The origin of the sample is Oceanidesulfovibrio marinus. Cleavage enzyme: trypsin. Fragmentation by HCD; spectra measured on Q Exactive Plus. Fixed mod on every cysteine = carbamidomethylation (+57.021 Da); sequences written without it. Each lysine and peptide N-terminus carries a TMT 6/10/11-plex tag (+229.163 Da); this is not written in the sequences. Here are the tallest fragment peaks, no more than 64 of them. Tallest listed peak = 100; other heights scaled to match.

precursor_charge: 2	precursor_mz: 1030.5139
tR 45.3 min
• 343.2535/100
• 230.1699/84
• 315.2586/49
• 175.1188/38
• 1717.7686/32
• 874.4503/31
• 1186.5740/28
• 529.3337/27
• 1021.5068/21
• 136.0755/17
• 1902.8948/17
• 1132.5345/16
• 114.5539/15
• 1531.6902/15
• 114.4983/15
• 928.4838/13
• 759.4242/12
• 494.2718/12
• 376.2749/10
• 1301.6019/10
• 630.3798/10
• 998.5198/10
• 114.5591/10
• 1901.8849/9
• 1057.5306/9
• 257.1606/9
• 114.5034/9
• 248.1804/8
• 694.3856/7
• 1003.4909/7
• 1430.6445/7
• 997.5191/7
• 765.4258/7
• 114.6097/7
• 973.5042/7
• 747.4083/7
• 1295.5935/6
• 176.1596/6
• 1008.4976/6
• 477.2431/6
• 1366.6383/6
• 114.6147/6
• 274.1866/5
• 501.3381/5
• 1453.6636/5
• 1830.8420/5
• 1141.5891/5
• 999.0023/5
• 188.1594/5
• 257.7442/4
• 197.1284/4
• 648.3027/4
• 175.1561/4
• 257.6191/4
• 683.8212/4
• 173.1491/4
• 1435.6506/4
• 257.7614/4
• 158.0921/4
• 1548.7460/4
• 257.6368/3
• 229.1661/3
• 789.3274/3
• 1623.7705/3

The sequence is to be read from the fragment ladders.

For the precursor at m/z 1030.5139 in charge state 2+, the neutral mass is 2059.013 Da.

We read the y series from the C-terminus, starting from water plus a proton (19.018):
y1 175.1188: +156.1010 = R
y2 274.1866: +99.0678 = V
y4 494.2718: +220.0852 = a gap that fits G + Y (order open)
y6 694.3856: +200.1138 = a gap that fits L/I + S, or T + V (order open)
y7 765.4258: +71.0402 = A
y8 928.4838: +163.0580 = Y
y9 1057.5306: +129.0468 = E
y10 1186.5740: +129.0434 = E
y11 1301.6019: +115.0279 = D
y12 1430.6445: +129.0426 = E
y13 1531.6902: +101.0457 = T
y14 1717.7686: +186.0784 = W
From the final y ion to the whole peptide (MH+): 342.25 = L/I with the terminal +229.16

b ladder from the N-terminus, baseline proton = 1.007:
b1 343.2535: +342.2462 = L/I with the terminal +229.16
b2 529.3337: +186.0802 = W
b3 630.3798: +101.0461 = T
b4 759.4242: +129.0444 = E
b5 874.4503: +115.0261 = D
b6 1003.4909: +129.0406 = E
b7 1132.5345: +129.0436 = E
b8 1295.5935: +163.0590 = Y
b9 1366.6383: +71.0448 = A
b10 1453.6636: +87.0253 = S
b12 1623.7705: +170.1069 = a gap that fits A + V, or G + L/I (order open)
From the final b ion to the whole peptide (MH+ minus water): 418.24 = an unassigned stretch

Joining the ladders at b 1453.6636 and y 494.2718: 113.09 = L/I
Joining the ladders at b 1623.7705 and y 494.2718: 57.01 = G
Joining the ladders at b 1623.7705 and y 274.1866: 163.07 = Y

Match = IWTEDEEYASIGYVR, mass (calc.) = 2059.010 Da. The ladders do not distinguish L from I.

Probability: 99%
Identified fragments: Imm-Y (136.0755), y1-NH3 (158.0921), y1 (175.1188), whole tag (230.1699), y2-NH3 (257.1606), y2 (274.1866), a1 (315.2586), b1 (343.2535), y4-NH3 (477.2431), y4 (494.2718), a2 (501.3381), b2 (529.3337), b3 (630.3798), y6 (694.3856), y7-H2O (747.4083), b4 (759.4242), y7 (765.4258), b5 (874.4503), y8 (928.4838), b6 (1003.4909), precursor-H2O²⁺ (1021.5068), y9 (1057.5306), b7 (1132.5345), y10 (1186.5740), b8 (1295.5935), y11 (1301.6019), b9 (1366.6383), y12 (1430.6445), b10-H2O (1435.6506), b10 (1453.6636), y13 (1531.6902), b11-H2O (1548.7460), b12 (1623.7705), y14 (1717.7686)